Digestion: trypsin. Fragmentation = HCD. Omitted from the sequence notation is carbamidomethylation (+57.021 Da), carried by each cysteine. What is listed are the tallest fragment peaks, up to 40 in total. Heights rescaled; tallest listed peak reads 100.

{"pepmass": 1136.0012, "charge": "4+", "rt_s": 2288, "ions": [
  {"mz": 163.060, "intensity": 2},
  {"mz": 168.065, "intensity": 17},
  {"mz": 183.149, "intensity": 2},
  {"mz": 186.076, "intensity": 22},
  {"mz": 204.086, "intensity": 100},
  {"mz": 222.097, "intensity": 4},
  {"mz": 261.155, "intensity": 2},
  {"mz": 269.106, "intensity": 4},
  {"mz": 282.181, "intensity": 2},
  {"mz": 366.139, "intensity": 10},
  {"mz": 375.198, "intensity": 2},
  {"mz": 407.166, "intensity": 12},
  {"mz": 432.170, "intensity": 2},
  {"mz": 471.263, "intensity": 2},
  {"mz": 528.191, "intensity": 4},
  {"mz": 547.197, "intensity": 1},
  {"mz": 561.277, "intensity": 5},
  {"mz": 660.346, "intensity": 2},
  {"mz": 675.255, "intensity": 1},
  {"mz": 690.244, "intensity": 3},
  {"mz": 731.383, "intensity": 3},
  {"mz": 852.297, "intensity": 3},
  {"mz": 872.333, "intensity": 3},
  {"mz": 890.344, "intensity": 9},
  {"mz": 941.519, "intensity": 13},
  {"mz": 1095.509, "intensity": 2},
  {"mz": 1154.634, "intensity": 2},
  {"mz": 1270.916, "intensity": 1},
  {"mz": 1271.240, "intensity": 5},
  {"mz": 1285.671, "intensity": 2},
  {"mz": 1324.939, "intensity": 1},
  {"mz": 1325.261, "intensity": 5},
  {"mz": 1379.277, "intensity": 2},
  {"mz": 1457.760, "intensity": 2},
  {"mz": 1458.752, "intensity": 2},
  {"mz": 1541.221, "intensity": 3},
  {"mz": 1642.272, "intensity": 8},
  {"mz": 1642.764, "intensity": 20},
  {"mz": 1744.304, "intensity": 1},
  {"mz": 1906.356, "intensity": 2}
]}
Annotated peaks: ox HexNAc-2H2O (168.065); ox HexNAc-H2O (186.076); ox HexNAc (204.086); y3 (261.155); b2 (269.106); int. PIA (282.181); ox HexHexNAc (366.139); y4 (375.198); b3 (432.170); y9^2 (471.263); ox Hex2HexNAc (528.191); b4 (547.197); y5 (561.277); y6 (660.346); b5 (675.255); y7 (731.383); b7-H2O (872.333); b7 (890.344); y9 (941.519); y11 (1154.634); Y4^3 (1270.916); Y4^3 M+1 (1271.240); y12 (1285.671); y14 (1457.760); y14 M+1 (1458.752); Y1^2 (1642.272); Y1^2 M+1 (1642.764)
Sequence: MHYDQSQPPYYN[Glycan:HexNAc4Hex4]VTAMNVPIAVWNGGK - fairly confident
Modifications: an N-glycan of composition HexNAc4Hex4 on N12
Elemental formula: C195H294N40O80S2
Share of listed intensity explained: 86%
Bond coverage: 14 of 26
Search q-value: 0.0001
Order taken from the database: M1-H2, S6-Q7, P8-V13, T14-A15, N17-V18, P19-I20, G25-K27